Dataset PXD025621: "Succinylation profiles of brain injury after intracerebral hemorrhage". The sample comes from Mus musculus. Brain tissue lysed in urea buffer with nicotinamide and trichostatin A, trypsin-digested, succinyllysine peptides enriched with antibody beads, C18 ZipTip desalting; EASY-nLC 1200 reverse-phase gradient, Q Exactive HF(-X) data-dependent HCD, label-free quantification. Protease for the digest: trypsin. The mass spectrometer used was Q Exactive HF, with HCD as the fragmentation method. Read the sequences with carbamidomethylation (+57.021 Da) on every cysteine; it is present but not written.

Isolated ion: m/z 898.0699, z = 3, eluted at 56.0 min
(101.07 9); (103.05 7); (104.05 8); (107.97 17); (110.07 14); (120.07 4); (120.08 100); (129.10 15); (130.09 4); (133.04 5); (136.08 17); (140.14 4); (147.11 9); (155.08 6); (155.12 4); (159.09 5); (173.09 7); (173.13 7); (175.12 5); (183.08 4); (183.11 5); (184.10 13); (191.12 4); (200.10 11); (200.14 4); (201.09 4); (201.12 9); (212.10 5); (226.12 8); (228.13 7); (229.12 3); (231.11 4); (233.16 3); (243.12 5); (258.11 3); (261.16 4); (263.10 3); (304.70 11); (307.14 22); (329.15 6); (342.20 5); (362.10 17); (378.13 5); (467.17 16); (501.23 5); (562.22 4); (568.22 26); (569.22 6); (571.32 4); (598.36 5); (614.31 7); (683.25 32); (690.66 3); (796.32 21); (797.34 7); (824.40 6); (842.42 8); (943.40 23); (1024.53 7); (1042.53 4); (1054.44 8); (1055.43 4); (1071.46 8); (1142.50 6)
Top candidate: ATAEQLK[+100.0160]TVMDDFAQFLDTCCK
Confidence: very high
Mods: succinylation on K7; Chemical formula: C114H178N28O41S3; Mass error: +0.5 ppm; Explained intensity: 74%; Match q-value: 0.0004; From protein: Albumin (Alb, P07724); Protein positions: 563-584; Organism: Mus musculus; Residues whose order the peaks leave open: A1-T2, A3-Q5, T8-V9, M10-F13
Matched peaks: immonium F at 120.08; y(5) at 683.25; y(4) at 568.22; y(7) at 943.40; y(2) at 307.14; y(6) at 796.32; int. MDD at 362.10; y(3) at 467.17; y(1)-H2O at 129.10; int. AQ at 200.10; int. TV at 201.12; y(1) at 147.11; immonium Q at 101.07; y(8)-NH3 at 1054.44; y(8) at 1071.46; immonium M at 104.05; b(3)-H2O at 226.12; b(7) at 842.42; b(9)-H2O at 1024.53; b(6) at 614.31; int. TV-CO at 173.13; b(2) at 173.09; b(2)-H2O at 155.08; int. AEQ at 329.15; y(9) at 1142.50; b(7)-H2O at 824.40; b(5) at 501.23; int. LK[+100.0160] at 342.20; int. DDF at 378.13; immonium C(cam) at 133.04; int. TV-H2O at 183.11; b(9) at 1042.53; int. AE-H2O at 183.08; int. AE at 201.09; int. FL at 261.16; y(1)-NH3 at 130.09; int. DF at 263.10; int. FL-CO at 233.16; int. LD at 229.12; int. EQ at 258.11